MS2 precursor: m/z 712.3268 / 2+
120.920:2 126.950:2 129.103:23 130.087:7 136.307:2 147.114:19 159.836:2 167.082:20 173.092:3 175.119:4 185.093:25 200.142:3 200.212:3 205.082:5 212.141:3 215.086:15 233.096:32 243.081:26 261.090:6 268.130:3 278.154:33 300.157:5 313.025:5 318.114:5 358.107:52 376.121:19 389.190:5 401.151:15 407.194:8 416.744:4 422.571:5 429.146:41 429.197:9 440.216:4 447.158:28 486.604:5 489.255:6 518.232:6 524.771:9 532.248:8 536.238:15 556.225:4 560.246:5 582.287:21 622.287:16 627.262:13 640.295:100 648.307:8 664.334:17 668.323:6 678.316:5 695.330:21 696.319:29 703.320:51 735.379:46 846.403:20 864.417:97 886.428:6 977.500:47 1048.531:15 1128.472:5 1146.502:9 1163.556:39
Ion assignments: 147.114 = y1, 278.154 = y2, 407.194 = y3, 536.238 = y4, 664.334 = y5, 735.379 = y6, 864.417 = y7, 977.500 = y8, 489.255 = y8 2+, 1048.531 = y9, 524.771 = y9 2+, 1163.556 = y10, 582.287 = y10 2+, 261.090 = b2, 376.121 = b3, 447.158 = b4, 560.246 = b5, 1146.502 = b10, 129.103 = y1-H2O, 130.087 = y1-NH3, 389.190 = y3-H2O, 518.232 = y4-H2O, 846.403 = y7-H2O, 243.081 = b2-H2O, 358.107 = b3-H2O, 429.146 = b4-H2O, 1128.472 = b10-H2O, 233.096 = a2, 532.248 = a5, 703.320 = prec-H2O 2+, 200.142 = internal AK, 300.157 = internal DAI, 318.114 = internal MDA, 429.197 = internal DAIQ[Deamidated]
What it could be:
1. EMDAIQ[Deamidated]AKEEMK, probability 99%
Modifications: deamidation on Q6
Bond coverage: 10 of 11

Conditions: The sample under study is from Homo sapiens. Cleavage enzyme: trypsin. Ion dissociation was performed by HCD.